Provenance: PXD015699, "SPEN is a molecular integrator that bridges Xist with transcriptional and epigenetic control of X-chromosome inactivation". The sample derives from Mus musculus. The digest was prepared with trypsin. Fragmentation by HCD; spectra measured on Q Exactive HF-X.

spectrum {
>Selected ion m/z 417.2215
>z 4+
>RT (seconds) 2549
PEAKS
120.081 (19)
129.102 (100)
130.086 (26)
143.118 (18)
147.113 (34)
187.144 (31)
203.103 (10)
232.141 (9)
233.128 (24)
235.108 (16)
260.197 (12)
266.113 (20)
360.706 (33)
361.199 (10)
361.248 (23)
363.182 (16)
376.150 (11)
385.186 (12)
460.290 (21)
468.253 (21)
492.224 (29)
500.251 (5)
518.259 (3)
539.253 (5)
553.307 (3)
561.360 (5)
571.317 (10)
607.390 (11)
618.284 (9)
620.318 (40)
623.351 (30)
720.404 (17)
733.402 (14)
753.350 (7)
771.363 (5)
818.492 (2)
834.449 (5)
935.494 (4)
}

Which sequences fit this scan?
GKPYDGITTIKEMGR [0.99]

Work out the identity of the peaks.
232.141,y2
363.182,y3
492.224,y4
620.318,y5
733.402,y6
834.449,y7
935.494,y8
468.253,y8(2+)
553.307,y10(2+)
618.284,b6
376.150,int. PYD

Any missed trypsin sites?
Yes, 1; the enzyme did not cut after K11.

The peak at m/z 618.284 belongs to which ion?
Assignment for m/z 618.284: b6, i.e. the first 6 residues (GKPYDG), charge 1+.

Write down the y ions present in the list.
y2, y3, y4, y5, y6, y7, y8 and y10.

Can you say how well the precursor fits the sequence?
Theoretical m/z = 417.2212, thus error = +0.8 ppm.